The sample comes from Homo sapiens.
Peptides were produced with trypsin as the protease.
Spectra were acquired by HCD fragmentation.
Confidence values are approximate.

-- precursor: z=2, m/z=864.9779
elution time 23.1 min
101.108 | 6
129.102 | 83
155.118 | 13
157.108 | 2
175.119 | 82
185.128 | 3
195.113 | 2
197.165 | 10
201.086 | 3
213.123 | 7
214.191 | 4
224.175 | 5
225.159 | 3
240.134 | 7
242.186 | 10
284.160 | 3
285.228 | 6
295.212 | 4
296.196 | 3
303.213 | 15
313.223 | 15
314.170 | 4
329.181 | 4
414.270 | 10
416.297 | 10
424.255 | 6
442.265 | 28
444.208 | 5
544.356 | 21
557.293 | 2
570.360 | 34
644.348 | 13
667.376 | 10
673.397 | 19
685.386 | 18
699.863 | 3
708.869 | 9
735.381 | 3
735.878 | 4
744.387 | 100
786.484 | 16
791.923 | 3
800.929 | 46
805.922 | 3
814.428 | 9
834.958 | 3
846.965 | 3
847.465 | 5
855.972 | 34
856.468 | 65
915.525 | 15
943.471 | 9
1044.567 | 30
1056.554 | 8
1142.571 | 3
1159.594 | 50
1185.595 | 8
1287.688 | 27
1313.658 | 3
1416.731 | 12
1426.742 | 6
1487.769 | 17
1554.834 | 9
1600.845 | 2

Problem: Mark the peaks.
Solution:
| m/z | ion |
|---|---|
| 175.119 | y(1) |
| 303.213 | y(2) |
| 416.297 | y(3) |
| 544.356 | y(4) |
| 673.397 | y(5) |
| 786.484 | y(6) |
| 915.525 | y(7) |
| 1044.567 | y(8) |
| 1159.594 | y(9) |
| 1287.688 | y(10) |
| 644.348 | y(10)^2 |
| 1416.731 | y(11) |
| 708.869 | y(11)^2 |
| 1487.769 | y(12) |
| 744.387 | y(12)^2 |
| 1600.845 | y(13) |
| 800.929 | y(13)^2 |
| 242.186 | b(2) |
| 313.223 | b(3) |
| 442.265 | b(4) |
| 570.360 | b(5) |
| 685.386 | b(6) |
| 814.428 | b(7) |
| 943.471 | b(8) |
| 1056.554 | b(9) |
| 1185.595 | b(10) |
| 1313.658 | b(11) |
| 1426.742 | b(12) |
| 1554.834 | b(13) |
| 157.108 | y(1)-H2O |
| 1142.571 | y(9)-NH3 |
| 699.863 | y(11)-H2O^2 |
| 735.381 | y(12)-H2O^2 |
| 735.878 | y(12)-NH3^2 |
| 791.923 | y(13)-H2O^2 |
| 224.175 | b(2)-H2O |
| 225.159 | b(2)-NH3 |
| 295.212 | b(3)-H2O |
| 296.196 | b(3)-NH3 |
| 424.255 | b(4)-H2O |
| 667.376 | b(6)-H2O |
| 101.108 | a(1) |
| 214.191 | a(2) |
| 285.228 | a(3) |
| 414.270 | a(4) |
| 855.972 | p-H2O^2 |
| 856.468 | p-NH3^2 |
| 185.128 | internal IA |
| 201.086 | internal AE |
| 314.170 | internal IAE |
| 329.181 | internal AEK |
| 444.208 | internal AEKD |

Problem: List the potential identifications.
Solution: KIAEKDEEIEQLKR (very high)

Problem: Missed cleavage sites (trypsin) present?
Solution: No cut occurred after K1, K5 and K13, so the count is 3.